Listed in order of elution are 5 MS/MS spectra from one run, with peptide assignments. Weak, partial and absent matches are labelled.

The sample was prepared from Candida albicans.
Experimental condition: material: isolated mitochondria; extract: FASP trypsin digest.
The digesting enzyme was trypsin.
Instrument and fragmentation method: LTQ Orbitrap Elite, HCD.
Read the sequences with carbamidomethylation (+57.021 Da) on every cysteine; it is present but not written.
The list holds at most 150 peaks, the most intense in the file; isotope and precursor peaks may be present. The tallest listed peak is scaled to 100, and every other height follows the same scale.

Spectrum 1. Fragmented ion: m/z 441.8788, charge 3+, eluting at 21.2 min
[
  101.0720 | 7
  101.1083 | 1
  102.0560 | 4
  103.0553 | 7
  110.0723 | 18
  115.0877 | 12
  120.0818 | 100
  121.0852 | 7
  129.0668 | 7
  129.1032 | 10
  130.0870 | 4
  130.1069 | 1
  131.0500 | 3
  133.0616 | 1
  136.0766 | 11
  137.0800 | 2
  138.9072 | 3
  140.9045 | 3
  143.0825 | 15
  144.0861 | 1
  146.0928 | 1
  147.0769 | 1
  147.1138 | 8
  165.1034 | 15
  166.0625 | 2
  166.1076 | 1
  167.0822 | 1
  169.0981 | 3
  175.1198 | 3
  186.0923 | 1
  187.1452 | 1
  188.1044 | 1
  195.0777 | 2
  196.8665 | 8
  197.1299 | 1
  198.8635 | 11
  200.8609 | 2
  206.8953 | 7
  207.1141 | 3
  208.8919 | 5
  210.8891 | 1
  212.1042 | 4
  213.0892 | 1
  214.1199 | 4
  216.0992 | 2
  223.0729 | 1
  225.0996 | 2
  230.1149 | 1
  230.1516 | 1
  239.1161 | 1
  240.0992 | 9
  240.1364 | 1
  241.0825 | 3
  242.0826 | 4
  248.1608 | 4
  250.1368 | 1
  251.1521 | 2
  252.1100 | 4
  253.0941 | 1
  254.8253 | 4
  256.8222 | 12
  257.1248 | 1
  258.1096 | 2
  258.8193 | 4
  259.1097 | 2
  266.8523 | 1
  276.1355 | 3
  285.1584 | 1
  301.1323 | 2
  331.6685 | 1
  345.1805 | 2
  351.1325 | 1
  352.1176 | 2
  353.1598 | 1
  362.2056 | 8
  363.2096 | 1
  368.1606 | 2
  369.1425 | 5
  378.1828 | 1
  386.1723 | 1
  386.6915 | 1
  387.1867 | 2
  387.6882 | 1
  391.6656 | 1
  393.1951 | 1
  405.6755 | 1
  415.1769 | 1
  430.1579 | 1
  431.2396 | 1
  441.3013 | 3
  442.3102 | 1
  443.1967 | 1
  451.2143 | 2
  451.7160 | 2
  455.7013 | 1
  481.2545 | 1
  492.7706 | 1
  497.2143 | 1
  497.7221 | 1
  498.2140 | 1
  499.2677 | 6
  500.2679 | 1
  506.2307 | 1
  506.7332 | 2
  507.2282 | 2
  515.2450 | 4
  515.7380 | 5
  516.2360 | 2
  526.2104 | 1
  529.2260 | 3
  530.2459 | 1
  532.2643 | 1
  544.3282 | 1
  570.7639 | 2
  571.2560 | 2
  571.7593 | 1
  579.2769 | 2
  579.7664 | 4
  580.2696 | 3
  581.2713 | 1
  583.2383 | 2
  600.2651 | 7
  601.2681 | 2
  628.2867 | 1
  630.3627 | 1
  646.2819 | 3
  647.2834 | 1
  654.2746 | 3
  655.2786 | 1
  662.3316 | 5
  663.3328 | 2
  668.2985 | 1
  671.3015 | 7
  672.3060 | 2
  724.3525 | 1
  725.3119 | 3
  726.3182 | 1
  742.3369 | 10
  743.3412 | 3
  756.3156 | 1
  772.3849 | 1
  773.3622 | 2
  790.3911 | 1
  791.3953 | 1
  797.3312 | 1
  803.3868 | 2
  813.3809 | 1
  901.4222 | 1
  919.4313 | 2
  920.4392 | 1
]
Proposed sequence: FQQEQYHNTK isolated at M+1
Match probability: 99%
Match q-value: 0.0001
Explained peaks: imm Q at 101.07; imm K at 101.11; imm E at 102.06; imm H at 110.07; imm F at 120.08; imm F M+1 at 121.09; y1-H2O at 129.10; y1-NH3 at 130.09; y1-H2O M+1 at 130.11; imm Y at 136.08; imm Y M+1 at 137.08; y1 at 147.11; int(NT-CO) at 188.10; int(NT) at 216.10; int(QE-CO) at 230.11; y2-H2O at 230.15; int(QE-H2O) at 240.10; y2 at 248.16; y4(2+) at 250.14; int(HN) at 252.11; int(QQ) at 257.12; int(QE) at 258.11; b2-NH3 at 259.11; b2 at 276.14; int(YH) at 301.13; y5(2+) at 331.67; y3-NH3 at 345.18; int(HNT) at 353.16; y3 at 362.21; y3 M+1 at 363.21; int(QQE-H2O) at 368.16; int(QQE) at 386.17; y6-H2O(2+) at 386.69; y6-NH3(2+) at 387.19; y6-NH3(2+) M+1 at 387.69; int(YHN) at 415.18; y7-H2O(2+) at 451.21; y7-H2O(2+) M+1 at 451.72; y4-H2O at 481.25; y4 at 499.27; y4 M+1 at 500.27; y8-H2O(2+) at 515.25; y8-NH3(2+) at 515.74; y8-NH3(2+) M+1 at 516.24; b8-H2O(2+) at 529.23; y9-H2O(2+) at 579.28; y9-NH3(2+) at 579.77; y9-NH3(2+) M+1 at 580.27; y5 at 662.33; y5 M+1 at 663.33; y6-H2O at 772.38; y6-NH3 at 773.36; y6 at 790.39; y6 M+1 at 791.40; y7-H2O at 901.42; y7 at 919.43; y7 M+1 at 920.44

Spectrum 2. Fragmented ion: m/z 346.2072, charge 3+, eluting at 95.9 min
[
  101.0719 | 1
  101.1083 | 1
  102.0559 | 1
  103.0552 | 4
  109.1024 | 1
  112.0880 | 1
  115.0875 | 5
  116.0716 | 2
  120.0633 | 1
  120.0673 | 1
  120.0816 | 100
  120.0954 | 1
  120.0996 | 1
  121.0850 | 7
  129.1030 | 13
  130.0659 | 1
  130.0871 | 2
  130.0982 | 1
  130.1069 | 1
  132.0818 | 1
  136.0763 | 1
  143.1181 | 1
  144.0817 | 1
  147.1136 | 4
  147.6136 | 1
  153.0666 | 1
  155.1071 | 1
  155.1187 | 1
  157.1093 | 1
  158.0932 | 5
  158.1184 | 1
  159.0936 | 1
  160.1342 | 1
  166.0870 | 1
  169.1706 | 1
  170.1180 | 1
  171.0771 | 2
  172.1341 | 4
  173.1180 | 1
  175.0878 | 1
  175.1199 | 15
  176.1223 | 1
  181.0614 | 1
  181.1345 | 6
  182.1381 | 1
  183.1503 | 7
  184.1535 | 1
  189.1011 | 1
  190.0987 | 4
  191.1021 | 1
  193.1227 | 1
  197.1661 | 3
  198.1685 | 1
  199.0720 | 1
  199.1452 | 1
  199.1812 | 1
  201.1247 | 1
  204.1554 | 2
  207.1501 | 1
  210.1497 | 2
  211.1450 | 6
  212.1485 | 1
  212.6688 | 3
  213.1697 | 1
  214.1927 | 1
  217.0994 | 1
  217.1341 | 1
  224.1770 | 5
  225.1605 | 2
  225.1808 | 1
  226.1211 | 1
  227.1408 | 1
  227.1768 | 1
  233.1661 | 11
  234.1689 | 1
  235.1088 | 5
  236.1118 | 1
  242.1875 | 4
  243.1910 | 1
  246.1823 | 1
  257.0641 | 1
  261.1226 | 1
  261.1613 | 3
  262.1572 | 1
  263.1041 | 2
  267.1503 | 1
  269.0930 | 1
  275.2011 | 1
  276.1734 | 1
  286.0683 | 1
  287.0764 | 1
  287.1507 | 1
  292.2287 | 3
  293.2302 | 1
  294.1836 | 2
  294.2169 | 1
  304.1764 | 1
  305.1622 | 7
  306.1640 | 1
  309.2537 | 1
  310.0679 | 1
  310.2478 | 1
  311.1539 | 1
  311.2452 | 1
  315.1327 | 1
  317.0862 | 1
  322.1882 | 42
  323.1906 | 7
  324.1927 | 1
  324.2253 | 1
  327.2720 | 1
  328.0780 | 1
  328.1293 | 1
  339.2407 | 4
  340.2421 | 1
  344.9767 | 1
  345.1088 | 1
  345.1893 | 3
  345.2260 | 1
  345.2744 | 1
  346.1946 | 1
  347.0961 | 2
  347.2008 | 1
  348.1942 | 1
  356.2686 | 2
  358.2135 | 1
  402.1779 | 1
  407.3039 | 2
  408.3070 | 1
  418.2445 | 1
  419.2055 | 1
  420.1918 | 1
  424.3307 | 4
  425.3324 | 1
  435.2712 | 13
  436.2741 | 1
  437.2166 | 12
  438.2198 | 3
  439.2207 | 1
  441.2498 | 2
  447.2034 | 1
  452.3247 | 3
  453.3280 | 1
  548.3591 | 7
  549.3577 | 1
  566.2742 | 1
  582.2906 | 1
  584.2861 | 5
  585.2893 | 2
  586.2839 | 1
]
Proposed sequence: KLPIFDFR isolated at M+1
Match probability: 99%
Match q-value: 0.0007
Explained peaks: a1 at 101.11; imm R-NH3 at 112.09; imm F at 120.08; imm F M+1 at 121.09; y1-H2O at 157.11; y1-NH3 at 158.09; y1 at 175.12; y1 M+1 at 176.12; int(LP-CO) at 183.15; int(LP-CO) M+1 at 184.15; int(LP) at 211.15; int(LP) M+1 at 212.15; a2 at 214.19; b2-H2O at 224.18; b2-NH3 at 225.16; b2-H2O M+1 at 225.18; int(IF-CO) at 233.17; int(IF-CO) M+1 at 234.17; int(FD-CO) at 235.11; int(FD-CO) M+1 at 236.11; b2 at 242.19; b2 M+1 at 243.19; int(IF) at 261.16; int(FD) at 263.10; y2-H2O at 304.18; y2-NH3 at 305.16; y2-NH3 M+1 at 306.16; a3 at 311.25; y2 at 322.19; y2 M+1 at 323.19; y2 M+2 at 324.19; b3 at 339.24; b3 M+1 at 340.24; int(PIF) at 358.21; y3-H2O at 419.21; y3-NH3 at 420.19; a4 at 424.33; a4 M+1 at 425.33; y3 at 437.22; y3 M+1 at 438.22; y3 M+2 at 439.22; b4 at 452.32; b4 M+1 at 453.33; y4-H2O at 566.27; y4 at 584.29; y4 M+1 at 585.29

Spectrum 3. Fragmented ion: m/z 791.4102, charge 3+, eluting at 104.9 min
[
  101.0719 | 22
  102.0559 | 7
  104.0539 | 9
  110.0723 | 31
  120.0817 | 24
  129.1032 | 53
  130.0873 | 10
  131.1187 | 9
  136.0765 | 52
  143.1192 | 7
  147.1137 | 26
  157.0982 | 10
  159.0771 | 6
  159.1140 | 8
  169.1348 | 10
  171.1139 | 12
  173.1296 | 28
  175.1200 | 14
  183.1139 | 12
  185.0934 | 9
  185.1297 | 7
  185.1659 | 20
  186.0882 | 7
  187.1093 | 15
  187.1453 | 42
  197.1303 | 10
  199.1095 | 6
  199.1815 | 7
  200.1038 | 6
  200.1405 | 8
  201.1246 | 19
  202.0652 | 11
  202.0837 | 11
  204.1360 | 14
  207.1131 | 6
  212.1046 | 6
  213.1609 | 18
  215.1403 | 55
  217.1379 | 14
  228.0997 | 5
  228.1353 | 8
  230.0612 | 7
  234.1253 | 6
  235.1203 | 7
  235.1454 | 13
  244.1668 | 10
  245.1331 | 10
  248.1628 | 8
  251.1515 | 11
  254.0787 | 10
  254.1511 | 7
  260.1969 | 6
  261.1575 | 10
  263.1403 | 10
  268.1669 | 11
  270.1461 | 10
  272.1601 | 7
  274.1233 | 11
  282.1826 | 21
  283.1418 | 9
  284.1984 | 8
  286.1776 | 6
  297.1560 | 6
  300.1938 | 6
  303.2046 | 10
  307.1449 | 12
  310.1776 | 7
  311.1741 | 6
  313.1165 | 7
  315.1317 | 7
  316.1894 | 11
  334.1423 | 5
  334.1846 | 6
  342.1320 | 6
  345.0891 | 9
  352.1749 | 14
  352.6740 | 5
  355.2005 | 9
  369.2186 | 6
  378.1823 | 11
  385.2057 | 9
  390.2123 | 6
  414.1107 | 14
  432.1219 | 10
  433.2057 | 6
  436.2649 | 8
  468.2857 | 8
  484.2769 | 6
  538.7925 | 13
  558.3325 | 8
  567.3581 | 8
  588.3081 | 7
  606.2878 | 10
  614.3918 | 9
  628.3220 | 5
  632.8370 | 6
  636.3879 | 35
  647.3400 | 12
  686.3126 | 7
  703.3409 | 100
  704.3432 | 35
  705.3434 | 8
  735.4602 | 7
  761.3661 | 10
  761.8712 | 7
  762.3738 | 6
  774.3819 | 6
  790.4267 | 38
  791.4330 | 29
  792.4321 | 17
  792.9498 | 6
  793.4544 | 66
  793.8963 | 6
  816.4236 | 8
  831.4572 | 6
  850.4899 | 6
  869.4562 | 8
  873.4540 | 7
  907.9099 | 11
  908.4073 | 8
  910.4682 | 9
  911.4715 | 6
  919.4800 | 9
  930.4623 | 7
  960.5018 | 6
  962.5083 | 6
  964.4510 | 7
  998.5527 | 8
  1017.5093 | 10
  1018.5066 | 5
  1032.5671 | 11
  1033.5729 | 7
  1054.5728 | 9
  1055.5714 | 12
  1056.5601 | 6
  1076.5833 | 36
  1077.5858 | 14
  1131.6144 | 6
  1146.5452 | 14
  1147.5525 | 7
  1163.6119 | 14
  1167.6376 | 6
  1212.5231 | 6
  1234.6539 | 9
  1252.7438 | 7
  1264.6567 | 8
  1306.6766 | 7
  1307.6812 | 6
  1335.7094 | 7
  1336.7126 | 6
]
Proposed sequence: TLTPSLGINNTIESNIPSETNR isolated at M+1
Match probability: 40%
Alternatives: TLTPSLGINN(+0.98)TIESNIPSETNR (confidence 25%); TLTPSLGIN(+0.98)NTIESNIPSETNR (confidence 20%)
A deamidated peptide is hard to tell from a heavier isotope of the unmodified one.
Explained peaks, assuming the first: imm E at 102.06; y1 at 175.12; a2 at 187.15; b2-H2O at 197.13; b2 at 215.14; int(LGI) at 284.20; b3 at 316.19; y6(2+) at 352.17; y6(2+) M+1 at 352.67; int(PSLG) at 355.20; y3 at 390.21; int(PSLGI) at 468.29; y5 at 606.29; y6-NH3 at 686.31; y6 at 703.34; y6 M+1 at 704.34; y6 M+2 at 705.34; y7 at 816.42; y8 at 930.46; y9 at 1017.51; y9 M+1 at 1018.51; y10 at 1146.55; y10 M+1 at 1147.55

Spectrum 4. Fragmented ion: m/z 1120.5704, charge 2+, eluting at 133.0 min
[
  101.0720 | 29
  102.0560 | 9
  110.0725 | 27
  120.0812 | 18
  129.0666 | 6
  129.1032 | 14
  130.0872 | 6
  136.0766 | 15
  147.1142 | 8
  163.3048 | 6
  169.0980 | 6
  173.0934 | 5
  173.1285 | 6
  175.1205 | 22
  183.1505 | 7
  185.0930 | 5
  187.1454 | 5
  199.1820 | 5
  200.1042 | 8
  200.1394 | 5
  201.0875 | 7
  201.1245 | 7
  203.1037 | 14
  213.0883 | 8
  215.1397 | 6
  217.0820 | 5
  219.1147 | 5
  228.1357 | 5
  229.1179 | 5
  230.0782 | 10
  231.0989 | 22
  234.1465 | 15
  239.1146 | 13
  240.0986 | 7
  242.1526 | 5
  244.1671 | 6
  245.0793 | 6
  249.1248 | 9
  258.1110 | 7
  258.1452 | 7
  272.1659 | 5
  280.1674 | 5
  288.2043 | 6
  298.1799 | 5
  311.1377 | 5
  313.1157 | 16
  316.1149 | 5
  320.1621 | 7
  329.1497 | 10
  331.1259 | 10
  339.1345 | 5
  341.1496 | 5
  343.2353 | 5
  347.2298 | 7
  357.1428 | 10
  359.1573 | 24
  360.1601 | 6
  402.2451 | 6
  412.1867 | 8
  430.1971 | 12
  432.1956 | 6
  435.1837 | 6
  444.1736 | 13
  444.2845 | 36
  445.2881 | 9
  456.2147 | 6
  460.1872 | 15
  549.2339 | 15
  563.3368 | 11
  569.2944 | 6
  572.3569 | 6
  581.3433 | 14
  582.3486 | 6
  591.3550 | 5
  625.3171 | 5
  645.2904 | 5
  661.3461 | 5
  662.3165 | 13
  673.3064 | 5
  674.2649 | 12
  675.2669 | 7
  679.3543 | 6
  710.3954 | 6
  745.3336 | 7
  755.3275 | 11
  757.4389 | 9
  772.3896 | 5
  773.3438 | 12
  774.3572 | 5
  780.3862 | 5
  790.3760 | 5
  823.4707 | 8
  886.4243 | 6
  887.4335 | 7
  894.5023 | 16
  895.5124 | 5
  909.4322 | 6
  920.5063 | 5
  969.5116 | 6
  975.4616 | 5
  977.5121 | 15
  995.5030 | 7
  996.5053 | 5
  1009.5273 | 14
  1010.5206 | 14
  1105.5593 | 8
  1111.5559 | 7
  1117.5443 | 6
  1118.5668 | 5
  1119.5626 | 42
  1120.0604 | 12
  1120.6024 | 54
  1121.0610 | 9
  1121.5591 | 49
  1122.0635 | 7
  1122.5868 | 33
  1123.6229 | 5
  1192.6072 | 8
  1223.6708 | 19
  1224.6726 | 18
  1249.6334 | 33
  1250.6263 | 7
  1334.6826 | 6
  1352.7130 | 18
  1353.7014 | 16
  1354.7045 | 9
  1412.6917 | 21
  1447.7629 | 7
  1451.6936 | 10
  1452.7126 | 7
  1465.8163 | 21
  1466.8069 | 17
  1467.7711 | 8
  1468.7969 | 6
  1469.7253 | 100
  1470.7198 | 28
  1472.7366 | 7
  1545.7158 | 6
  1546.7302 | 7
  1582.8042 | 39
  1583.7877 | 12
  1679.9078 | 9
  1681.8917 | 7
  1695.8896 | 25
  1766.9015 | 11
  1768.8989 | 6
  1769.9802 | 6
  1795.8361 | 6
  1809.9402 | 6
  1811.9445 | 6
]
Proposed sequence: TEQAEDVLETIDAIEHPISK isolated at M+2
Match probability: 99%
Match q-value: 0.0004
Explained peaks: imm Q at 101.07; imm E at 102.06; imm H at 110.07; y1-H2O at 129.10; y1-NH3 at 130.09; y1 at 147.11; a2 at 203.10; b2-H2O at 213.09; b2 at 231.10; y2 at 234.15; int(PIS-H2O) at 280.17; int(PIS) at 298.18; int(EQA-H2O) at 311.14; int(AED) at 316.11; int(EQA) at 329.15; b3-H2O at 341.15; y3 at 347.23; b3 at 359.16; b3 M+1 at 360.16; b4-H2O at 412.19; b4 at 430.20; int(QAED) at 444.17; y4 at 444.28; y4 M+1 at 445.29; y5-H2O at 563.34; y5 at 581.34; y5 M+1 at 582.35; b6 at 674.26; b6 M+1 at 675.27; y6 at 710.40; b7-H2O at 755.33; b7 at 773.34; y7 at 823.47; b8 at 886.42; b8 M+1 at 887.43; y8 at 894.50; y8 M+1 at 895.51; y18-H2O(2+) at 995.50; y9 at 1009.53; precursor(2+) at 1119.56; precursor(2+) M+1 at 1120.06; y11 at 1223.67; y11 M+1 at 1224.67; y12-H2O at 1334.68; y12 at 1352.71; y13-H2O at 1447.76; y13 at 1465.82; y15 at 1679.91

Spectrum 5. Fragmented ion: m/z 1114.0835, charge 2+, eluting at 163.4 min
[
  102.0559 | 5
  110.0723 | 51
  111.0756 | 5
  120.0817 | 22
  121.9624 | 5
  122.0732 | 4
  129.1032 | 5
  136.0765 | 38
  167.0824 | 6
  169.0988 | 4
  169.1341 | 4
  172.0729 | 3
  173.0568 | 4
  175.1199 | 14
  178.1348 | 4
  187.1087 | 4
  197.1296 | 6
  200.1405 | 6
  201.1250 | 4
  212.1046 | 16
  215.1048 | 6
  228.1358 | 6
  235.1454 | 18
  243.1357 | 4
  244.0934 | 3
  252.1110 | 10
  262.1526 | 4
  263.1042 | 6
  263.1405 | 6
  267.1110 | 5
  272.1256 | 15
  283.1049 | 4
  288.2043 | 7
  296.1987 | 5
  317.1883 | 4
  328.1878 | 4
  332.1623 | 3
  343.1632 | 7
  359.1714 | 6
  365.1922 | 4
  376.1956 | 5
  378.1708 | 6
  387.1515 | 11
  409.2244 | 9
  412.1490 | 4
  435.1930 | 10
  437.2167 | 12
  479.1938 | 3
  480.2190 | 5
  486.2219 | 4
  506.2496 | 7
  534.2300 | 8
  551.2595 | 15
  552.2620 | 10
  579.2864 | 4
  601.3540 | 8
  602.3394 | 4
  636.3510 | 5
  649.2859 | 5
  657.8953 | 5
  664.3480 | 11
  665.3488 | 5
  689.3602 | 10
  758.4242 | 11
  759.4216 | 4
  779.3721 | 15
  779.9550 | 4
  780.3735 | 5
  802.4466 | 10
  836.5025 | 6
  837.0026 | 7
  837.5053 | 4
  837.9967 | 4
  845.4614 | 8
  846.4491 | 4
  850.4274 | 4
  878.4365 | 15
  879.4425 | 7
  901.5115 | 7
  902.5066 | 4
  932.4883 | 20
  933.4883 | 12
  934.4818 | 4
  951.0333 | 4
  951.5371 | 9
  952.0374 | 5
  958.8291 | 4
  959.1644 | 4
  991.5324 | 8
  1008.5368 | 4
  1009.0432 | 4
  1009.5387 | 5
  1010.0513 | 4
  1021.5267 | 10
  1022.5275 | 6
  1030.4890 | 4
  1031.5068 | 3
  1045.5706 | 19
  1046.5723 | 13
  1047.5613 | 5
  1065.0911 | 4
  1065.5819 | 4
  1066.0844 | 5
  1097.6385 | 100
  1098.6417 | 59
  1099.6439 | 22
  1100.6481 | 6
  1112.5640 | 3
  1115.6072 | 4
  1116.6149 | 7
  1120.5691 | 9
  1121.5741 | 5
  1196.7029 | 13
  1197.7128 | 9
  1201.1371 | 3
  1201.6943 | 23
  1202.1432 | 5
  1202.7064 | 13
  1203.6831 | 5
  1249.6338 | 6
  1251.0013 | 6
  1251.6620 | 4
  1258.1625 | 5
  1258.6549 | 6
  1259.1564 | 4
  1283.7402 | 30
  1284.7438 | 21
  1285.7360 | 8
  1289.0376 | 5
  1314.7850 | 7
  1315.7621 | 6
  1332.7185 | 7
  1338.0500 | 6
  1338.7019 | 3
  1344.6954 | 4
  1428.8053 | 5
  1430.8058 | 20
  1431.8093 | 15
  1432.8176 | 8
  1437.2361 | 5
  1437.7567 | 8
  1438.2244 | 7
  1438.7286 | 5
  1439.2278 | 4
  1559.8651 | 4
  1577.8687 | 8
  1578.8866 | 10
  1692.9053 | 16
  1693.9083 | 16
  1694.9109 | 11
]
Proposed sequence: YVDGVDFFSVPVVLSQGEIR isolated at M+1
Match probability: 99%
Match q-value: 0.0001
Explained peaks: imm E at 102.06; imm F at 120.08; imm Y at 136.08; y1 at 175.12; a2 at 235.15; b2 at 263.14; int(VDG) at 272.13; y2 at 288.20; int(VPV) at 296.20; b3 at 378.17; int(DGVD) at 387.15; b4 at 435.19; b6 at 649.29; y6 at 689.36; y7 at 802.45; y8 at 901.51; y10 at 1097.64; y10 M+1 at 1098.64; y10 M+2 at 1099.64; y10 M+3 at 1100.65; y11 at 1196.70; y11 M+1 at 1197.71; y12 at 1283.74; y12 M+1 at 1284.74; y12 M+2 at 1285.74; y13 at 1430.81; y13 M+1 at 1431.81; y13 M+2 at 1432.82; y14-H2O at 1559.87; y14 at 1577.87; y15 at 1692.91; y15 M+1 at 1693.91; y15 M+2 at 1694.91